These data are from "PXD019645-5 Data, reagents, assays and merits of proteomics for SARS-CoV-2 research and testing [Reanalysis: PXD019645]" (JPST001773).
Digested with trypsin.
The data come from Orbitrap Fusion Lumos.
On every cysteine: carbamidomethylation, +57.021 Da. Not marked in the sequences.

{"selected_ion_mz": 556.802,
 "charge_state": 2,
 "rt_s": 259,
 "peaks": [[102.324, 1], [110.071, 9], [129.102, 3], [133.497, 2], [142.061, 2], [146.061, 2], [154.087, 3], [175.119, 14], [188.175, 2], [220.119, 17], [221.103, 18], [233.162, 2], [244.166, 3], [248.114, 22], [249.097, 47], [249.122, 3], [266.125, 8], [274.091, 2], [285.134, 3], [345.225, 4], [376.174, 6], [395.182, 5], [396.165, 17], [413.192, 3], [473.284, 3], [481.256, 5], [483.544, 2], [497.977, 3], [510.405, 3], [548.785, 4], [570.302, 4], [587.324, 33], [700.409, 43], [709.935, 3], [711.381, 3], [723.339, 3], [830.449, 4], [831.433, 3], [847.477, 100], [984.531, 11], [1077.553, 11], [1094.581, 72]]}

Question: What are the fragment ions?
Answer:
m/z 110.071: H immonium
m/z 175.119: y1
m/z 248.114: b2-H2O
m/z 249.097: b2-NH3
m/z 266.125: b2
m/z 285.134: internal-HF
m/z 345.225: y3
m/z 395.182: b3-H2O
m/z 396.165: b3-NH3
m/z 413.192: b3
m/z 473.284: y4
m/z 570.302: y5-NH3
m/z 587.324: y5
m/z 700.409: y6
m/z 830.449: y7-NH3
m/z 847.477: y7
m/z 984.531: y8

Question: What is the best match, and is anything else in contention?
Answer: QHFINQAVR 0.99

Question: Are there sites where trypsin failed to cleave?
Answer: No missed sites.

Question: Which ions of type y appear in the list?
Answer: y1, y3, y4, y5, y6, y7 and y8.

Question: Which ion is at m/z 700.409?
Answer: The peak at m/z 700.409 belongs to y6, i.e. the last 6 residues (INQAVR), charge 1+.